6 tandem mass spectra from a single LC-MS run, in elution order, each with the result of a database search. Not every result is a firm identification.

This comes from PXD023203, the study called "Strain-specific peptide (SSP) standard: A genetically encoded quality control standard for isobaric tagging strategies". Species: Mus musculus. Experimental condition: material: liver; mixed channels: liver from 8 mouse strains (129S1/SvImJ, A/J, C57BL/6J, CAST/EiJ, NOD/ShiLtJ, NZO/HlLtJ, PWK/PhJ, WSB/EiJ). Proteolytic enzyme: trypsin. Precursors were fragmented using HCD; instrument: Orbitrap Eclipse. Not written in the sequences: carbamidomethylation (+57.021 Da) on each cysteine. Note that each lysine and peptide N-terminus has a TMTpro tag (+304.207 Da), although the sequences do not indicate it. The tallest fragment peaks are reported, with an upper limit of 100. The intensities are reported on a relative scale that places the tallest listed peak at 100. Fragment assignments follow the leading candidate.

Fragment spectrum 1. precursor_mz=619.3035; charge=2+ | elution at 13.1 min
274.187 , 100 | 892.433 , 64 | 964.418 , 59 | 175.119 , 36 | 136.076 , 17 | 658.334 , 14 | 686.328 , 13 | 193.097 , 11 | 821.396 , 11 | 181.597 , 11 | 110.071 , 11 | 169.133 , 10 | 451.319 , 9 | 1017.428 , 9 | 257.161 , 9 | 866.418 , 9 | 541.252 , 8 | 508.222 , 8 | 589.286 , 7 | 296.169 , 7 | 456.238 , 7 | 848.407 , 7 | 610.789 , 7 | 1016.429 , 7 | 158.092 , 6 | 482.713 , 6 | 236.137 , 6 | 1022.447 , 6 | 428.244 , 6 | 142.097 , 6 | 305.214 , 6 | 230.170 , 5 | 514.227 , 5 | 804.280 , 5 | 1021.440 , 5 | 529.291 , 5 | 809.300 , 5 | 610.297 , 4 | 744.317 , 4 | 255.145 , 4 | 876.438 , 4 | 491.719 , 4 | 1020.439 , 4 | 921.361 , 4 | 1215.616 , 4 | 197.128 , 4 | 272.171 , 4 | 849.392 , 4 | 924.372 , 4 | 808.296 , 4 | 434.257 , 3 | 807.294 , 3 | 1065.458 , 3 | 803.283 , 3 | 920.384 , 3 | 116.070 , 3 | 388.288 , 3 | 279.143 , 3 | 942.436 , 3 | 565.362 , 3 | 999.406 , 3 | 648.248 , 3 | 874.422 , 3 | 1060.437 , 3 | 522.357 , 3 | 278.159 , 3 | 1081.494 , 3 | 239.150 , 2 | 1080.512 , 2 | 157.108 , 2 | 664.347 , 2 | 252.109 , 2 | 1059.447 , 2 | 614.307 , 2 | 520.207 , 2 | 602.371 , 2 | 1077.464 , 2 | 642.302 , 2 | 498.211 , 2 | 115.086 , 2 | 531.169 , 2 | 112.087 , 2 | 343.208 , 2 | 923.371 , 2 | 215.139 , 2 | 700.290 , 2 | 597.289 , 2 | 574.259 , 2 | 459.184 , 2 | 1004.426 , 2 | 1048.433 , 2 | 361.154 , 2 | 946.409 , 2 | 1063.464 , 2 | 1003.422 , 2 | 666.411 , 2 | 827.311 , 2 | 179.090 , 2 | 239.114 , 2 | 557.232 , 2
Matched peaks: 175.119 is y1; 274.187 is y2; 456.238 is b1; 686.328 is b3; 849.392 is b4; 964.418 is b5; 157.108 is y1-H2O; 158.092 is y1-NH3; 257.161 is y2-NH3; 946.409 is b5-H2O; 428.244 is a1; 529.291 is a2; 658.334 is a3; 821.396 is a4; 610.297 is prec-H2O^2; 610.789 is prec-NH3^2; 112.087 is imm(R-NH3); 136.076 is imm(Y); 305.214 is intact tag
Call: ETEYDVR and a sodium ion in place of a proton (+21.982 Da), position not fixed by the fragments
Assignment confidence: good
Protein: Arginase-1 (Arg1, Q61176)
Species: Mus musculus
Observed mass: 1236.592 Da

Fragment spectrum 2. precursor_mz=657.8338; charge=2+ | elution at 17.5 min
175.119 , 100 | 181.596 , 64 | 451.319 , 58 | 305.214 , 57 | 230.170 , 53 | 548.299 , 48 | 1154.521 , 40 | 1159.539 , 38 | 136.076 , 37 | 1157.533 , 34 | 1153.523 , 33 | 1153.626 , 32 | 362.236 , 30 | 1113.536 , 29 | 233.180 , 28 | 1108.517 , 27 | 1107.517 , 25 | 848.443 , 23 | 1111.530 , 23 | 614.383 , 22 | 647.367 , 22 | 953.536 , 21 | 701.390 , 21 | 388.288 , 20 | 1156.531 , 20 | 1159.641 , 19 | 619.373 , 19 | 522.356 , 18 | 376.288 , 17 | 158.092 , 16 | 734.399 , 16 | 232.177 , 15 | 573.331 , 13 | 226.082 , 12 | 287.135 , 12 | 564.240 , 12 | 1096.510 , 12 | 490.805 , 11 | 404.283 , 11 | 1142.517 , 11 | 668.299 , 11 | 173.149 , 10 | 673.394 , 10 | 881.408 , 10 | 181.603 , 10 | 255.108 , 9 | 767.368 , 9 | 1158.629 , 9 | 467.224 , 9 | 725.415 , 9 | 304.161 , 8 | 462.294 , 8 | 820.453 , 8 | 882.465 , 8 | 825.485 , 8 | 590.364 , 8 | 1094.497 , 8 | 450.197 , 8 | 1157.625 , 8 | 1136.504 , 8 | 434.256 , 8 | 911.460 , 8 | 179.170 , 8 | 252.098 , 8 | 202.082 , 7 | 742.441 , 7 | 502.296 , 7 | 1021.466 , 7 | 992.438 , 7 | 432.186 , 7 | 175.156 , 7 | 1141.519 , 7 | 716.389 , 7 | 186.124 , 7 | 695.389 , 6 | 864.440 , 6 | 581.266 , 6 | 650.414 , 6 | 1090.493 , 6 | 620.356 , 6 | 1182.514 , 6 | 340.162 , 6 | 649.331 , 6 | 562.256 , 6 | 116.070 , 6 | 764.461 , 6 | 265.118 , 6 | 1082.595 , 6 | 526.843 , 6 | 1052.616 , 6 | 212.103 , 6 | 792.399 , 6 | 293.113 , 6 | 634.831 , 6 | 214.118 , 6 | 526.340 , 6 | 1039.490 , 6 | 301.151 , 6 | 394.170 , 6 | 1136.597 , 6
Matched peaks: 175.119 is y1; 304.161 is y2; 467.224 is y3; 581.266 is y4; 668.299 is y5; 767.368 is y6; 881.408 is y7; 434.256 is b1; 548.299 is b2; 647.367 is b3; 734.399 is b4; 848.443 is b5; 158.092 is y1-NH3; 287.135 is y2-NH3; 450.197 is y3-NH3; 564.240 is y4-NH3; 716.389 is b4-H2O; 619.373 is a3; 301.151 is int NVS; 136.076 is imm(Y); 305.214 is intact tag
Call: T(fo)NVSNYER
Assignment confidence: good
Calculated monoisotopic mass: 1313.6536 Da
Protein: Retinol dehydrogenase 7 (Rdh7, O88451)
Species: Mus musculus
Observed mass: 1313.653 Da
Residues the ladder does not order: none

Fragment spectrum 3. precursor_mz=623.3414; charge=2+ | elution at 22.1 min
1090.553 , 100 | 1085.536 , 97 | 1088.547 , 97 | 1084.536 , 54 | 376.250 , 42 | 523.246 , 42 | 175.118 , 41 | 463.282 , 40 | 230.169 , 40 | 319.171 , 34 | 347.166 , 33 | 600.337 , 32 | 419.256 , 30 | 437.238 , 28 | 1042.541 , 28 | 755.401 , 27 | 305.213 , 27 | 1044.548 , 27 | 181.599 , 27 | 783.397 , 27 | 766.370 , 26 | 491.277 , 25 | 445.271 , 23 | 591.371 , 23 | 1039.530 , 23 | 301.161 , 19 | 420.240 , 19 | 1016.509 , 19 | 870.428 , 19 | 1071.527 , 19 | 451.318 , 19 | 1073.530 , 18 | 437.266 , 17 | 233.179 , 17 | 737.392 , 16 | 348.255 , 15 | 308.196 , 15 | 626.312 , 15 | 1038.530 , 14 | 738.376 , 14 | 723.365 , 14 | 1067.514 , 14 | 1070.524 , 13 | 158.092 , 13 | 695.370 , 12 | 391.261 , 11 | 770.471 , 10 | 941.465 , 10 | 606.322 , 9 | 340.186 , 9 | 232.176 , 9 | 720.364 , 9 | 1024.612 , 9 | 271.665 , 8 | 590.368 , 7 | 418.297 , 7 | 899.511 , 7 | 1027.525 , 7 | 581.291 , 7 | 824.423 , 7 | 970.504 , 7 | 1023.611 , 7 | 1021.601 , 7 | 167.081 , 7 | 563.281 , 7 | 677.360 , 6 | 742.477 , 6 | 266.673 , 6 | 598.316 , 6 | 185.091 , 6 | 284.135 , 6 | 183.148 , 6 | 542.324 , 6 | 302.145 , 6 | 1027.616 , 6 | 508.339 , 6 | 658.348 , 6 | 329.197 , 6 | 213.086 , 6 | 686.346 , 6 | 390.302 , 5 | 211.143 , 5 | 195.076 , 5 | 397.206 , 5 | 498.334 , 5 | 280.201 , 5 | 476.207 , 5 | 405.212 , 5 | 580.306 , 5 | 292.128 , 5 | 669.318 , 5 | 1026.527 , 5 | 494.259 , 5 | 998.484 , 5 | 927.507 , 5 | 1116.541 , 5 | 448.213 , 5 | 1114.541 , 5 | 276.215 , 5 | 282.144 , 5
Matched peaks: 175.118 is y1; 347.166 is y3; 476.207 is y4; 686.346 is y6; 783.397 is y7; 870.428 is y8; 376.250 is b1; 463.282 is b2; 770.471 is b5; 899.511 is b6; 158.092 is y1-NH3; 669.318 is y6-NH3; 766.370 is y7-NH3; 445.271 is b2-H2O; 542.324 is b3-H2O; 348.255 is a1; 742.477 is a5; 305.213 is intact tag
Call: ASPPLEGS(fo)R
Assignment confidence: tentative
Observed mass: 1244.668 Da

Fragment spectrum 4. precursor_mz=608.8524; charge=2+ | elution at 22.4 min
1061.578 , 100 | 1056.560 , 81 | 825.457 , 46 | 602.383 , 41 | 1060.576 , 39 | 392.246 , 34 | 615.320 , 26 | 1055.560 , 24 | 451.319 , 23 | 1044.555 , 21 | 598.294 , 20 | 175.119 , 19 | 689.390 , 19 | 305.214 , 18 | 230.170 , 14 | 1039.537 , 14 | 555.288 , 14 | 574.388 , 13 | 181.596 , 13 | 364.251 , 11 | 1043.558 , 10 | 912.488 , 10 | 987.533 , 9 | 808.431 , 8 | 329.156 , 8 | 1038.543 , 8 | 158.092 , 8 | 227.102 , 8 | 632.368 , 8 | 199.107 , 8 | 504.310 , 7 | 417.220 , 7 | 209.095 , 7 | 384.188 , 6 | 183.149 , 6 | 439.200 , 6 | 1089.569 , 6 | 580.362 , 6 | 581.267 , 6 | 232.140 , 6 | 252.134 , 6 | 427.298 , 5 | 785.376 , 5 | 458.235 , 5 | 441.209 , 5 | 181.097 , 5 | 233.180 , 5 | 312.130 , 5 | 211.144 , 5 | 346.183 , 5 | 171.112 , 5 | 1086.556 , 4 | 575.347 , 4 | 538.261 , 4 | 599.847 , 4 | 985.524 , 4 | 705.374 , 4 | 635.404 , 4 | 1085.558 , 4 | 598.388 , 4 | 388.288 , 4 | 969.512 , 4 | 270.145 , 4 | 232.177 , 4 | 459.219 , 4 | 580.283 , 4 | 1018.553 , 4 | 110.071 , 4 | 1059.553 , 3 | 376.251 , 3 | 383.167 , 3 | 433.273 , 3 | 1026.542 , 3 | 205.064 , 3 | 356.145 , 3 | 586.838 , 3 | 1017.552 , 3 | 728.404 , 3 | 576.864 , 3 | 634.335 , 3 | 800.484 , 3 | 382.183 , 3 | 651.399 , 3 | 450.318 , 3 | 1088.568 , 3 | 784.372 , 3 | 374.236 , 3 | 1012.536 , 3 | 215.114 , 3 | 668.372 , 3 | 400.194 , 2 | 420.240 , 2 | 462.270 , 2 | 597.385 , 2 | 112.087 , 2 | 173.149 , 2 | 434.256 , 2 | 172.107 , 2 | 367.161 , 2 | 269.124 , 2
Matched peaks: 175.119 is y1; 232.140 is y2; 346.183 is y3; 417.220 is y4; 615.320 is y6; 728.404 is y7; 825.457 is y8; 392.246 is b1; 602.383 is b3; 800.484 is b5; 158.092 is y1-NH3; 215.114 is y2-NH3; 329.156 is y3-NH3; 400.194 is y4-NH3; 598.294 is y6-NH3; 808.431 is y8-NH3; 364.251 is a1; 574.388 is a3; 599.847 is prec-H2O^2; 252.134 is int PTA-H2O; 270.145 is int PTA; 384.188 is int PTAN; 441.209 is int PTANG; 112.087 is imm(R-NH3); 305.214 is intact tag
Call: SPLPTANGR
Assignment confidence: firm
Calculated monoisotopic mass: 1215.6896 Da
Protein: Hemopexin (Hpx, Q91X72)
Species: Mus musculus
Observed mass: 1215.690 Da
Residues the ladder does not order: P4-T5

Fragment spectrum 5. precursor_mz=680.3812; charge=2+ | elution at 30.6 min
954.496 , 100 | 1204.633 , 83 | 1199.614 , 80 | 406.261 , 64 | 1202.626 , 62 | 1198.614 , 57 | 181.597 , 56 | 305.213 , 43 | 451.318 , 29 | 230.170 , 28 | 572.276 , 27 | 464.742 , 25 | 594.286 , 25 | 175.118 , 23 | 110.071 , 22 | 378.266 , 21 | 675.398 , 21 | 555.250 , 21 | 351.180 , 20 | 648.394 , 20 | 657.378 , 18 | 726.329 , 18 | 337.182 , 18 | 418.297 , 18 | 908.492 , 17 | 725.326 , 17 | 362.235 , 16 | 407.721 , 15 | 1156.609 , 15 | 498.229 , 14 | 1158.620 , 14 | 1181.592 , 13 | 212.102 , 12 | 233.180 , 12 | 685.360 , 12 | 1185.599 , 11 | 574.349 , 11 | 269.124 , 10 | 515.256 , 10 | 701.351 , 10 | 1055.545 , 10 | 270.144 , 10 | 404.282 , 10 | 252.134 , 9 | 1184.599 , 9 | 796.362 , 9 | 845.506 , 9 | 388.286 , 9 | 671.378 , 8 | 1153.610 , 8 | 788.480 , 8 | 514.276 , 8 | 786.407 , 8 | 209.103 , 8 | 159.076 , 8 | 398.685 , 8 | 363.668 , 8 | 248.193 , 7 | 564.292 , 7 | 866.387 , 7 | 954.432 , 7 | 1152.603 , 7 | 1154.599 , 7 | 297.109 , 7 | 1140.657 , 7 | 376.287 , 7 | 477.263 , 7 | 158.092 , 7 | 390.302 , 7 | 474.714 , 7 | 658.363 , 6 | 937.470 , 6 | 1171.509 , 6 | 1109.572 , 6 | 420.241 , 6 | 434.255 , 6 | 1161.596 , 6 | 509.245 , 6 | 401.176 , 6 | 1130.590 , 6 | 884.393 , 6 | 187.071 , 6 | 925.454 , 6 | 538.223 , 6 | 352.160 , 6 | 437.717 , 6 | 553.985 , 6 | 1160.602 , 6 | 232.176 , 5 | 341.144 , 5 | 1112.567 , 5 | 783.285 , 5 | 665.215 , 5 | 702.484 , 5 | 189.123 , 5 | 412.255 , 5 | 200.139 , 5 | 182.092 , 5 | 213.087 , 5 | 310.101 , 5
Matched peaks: 175.118 is y1; 515.256 is y4; 572.276 is y5; 685.360 is y6; 786.407 is y7; 954.496 is y9; 406.261 is b1; 574.349 is b3; 675.398 is b4; 788.480 is b5; 845.506 is b6; 158.092 is y1-NH3; 401.176 is y3-NH3; 498.229 is y4-NH3; 555.250 is y5-NH3; 937.470 is y9-NH3; 378.266 is a1; 671.378 is prec-H2O^2; 252.134 is int PAT-H2O; 269.124 is int GPN; 270.144 is int PAT; 341.144 is int PNT(fo); 305.213 is intact tag
Call: TPATLGPNT(fo)R
Assignment confidence: good
Calculated monoisotopic mass: 1358.7479 Da
Protein: UDP-glucuronosyltransferase (Ugt2b36, Q3UEP4)
Species: Mus musculus
Observed mass: 1358.748 Da
Residues the ladder does not order: P2-A3, P7-T9

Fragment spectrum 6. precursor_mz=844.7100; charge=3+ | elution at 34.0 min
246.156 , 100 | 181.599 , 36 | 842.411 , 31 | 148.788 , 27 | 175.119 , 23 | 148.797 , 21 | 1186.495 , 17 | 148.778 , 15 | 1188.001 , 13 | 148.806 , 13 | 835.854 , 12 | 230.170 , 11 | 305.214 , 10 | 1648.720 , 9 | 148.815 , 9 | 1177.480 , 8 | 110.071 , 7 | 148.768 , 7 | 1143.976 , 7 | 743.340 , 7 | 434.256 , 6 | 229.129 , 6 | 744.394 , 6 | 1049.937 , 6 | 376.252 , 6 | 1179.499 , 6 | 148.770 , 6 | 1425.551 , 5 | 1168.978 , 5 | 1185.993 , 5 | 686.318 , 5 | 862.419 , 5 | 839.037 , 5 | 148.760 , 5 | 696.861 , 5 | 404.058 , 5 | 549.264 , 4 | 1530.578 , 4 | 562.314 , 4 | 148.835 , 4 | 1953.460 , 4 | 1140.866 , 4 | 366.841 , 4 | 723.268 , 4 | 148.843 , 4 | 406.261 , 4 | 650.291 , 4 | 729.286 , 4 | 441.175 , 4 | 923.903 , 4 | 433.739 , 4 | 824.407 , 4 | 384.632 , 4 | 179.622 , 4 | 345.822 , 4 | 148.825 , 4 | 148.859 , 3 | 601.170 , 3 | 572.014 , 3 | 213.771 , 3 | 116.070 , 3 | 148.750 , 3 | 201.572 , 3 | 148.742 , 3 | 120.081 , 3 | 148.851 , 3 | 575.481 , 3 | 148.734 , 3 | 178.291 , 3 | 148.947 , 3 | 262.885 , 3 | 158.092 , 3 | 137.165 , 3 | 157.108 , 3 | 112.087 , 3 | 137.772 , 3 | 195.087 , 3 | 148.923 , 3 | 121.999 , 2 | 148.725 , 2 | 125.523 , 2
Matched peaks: 175.119 is y1; 246.156 is y2; 549.264 is y5; 686.318 is y6; 743.340 is y7; 842.411 is y8; 835.854 is y15^2; 1049.937 is y20^2; 434.256 is b1; 562.314 is b2; 862.419 is b6; 1143.976 is b19^2; 1179.499 is b20^2; 157.108 is y1-H2O; 158.092 is y1-NH3; 229.129 is y2-NH3; 824.407 is y8-H2O; 406.261 is a1; 839.037 is prec-NH3^3; 441.175 is int HSTD; 110.071 is imm(H); 112.087 is imm(R-NH3); 120.081 is imm(F); 305.214 is intact tag
Call: EQAGGDATENFEDVGHSTDAR and a sodium ion in place of a proton (+21.982 Da), position not fixed by the fragments
Assignment confidence: tentative
Observed mass: 2531.108 Da